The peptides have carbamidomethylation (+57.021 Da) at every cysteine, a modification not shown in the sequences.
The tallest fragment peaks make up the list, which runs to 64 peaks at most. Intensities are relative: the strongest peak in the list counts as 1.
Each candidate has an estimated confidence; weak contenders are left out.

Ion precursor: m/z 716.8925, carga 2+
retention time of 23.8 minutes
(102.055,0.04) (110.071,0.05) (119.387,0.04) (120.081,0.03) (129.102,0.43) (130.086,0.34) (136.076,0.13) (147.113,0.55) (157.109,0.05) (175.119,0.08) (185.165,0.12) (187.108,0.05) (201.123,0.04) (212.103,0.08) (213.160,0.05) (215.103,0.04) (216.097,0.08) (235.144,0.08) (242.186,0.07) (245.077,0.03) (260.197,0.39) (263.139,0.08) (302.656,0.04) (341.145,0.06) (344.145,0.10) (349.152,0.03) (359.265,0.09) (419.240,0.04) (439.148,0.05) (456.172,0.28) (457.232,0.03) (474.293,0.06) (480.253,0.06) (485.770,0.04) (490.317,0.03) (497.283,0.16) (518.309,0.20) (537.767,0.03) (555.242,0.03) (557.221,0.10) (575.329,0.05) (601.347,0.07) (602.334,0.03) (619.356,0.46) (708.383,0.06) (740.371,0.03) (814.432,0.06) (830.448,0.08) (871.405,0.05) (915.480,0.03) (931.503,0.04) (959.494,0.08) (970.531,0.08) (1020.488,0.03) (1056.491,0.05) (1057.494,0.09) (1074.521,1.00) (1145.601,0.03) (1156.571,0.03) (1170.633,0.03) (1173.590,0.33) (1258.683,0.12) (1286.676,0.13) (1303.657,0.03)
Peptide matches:
* RYVVTPNEDVIK | 99%
Modified residues: none
Calculated mass: 1431.7722 Da
Explained intensity: 85%
Measured neutral mass: 1431.770 Da
Order not shown by the fragments: R1-V3, P6-N7
Annotated peaks:
- y1, 147.113
- y2, 260.197
- y3, 359.265
- y4, 474.293
- y7, 814.432
- y8, 915.480
- b3, 419.240
- b4, 518.309
- b5, 619.356
- b7, 830.448
- b8, 959.494
- b8^2, 480.253
- b9, 1074.521
- b9^2, 537.767
- b10, 1173.590
- b11, 1286.676
- y1-18, 129.102
- y1-17, 130.086
- y2-18, 242.186
- b5-18, 601.347
- b5-17, 602.334
- b9-17, 1057.494
- b10-17, 1156.571
- a4, 490.317
- a8, 931.503
- a10, 1145.601
- a11, 1258.683
- prec-17^2, 708.383
- int. VI-28, 185.165
- int. DV-28, 187.108
- int. VT, 201.123
- int. PN, 212.103
- int. VI, 213.160
- int. DV, 215.103
- int. YV-28, 235.144
- int. ED, 245.077
- int. YV, 263.139
- int. PNE, 341.145
- int. EDV, 344.145
- int. PNED, 456.172
- int. EDVI, 457.232
- int. PNEDV, 555.242
- E immonium, 102.055
- Y immonium, 136.076

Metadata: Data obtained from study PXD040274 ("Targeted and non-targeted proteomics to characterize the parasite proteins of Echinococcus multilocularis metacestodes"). Sample source (organism): Echinococcus multilocularis. Sample conditions: material: metacestode vesicle tissue; method: nanoLC C18, Q Exactive, data-dependent label-free. Digestion enzyme: trypsin. The experiment used HCD for fragmentation.